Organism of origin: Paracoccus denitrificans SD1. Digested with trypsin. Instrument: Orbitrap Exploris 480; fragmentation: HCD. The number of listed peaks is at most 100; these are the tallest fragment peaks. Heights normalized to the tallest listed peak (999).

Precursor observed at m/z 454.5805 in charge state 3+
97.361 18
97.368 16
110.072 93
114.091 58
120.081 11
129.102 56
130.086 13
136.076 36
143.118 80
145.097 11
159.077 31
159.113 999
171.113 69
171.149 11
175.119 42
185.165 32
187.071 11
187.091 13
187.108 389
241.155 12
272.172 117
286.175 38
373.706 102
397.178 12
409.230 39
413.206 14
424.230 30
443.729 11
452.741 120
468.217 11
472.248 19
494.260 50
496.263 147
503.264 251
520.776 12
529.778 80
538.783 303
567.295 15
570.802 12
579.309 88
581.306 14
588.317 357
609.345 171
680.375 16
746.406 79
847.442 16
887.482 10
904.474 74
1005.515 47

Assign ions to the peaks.
175.12  y1 +R
272.17  y2 +P
409.23  y3 +H
496.26  y4 +S
609.35  y5 +L
746.41  y6 +H
373.71  y6++
424.23  y7++ +T
904.47  y8 +G
452.74  y8++
1005.52  y9 +T
503.26  y9++
538.78  y10++ +A
588.32  y11++ +V
187.11  b2 +SV
286.18  b3 +V
494.26  y9-H2O++
529.78  y10-H2O++
579.31  y11-H2O++
159.11  a2
143.12  VA-CO internal
159.08  TG internal
171.11  VA internal
110.07  immonium H

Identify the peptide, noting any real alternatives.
{"SVVATGTHLSHPR": 0.99}

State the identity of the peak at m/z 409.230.
The signal at m/z 409.230 corresponds to y3, namely the last 3 residues (HPR), charge 1+.

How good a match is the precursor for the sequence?
The calculated value is m/z 454.5810, and the resulting error is -1.1 ppm.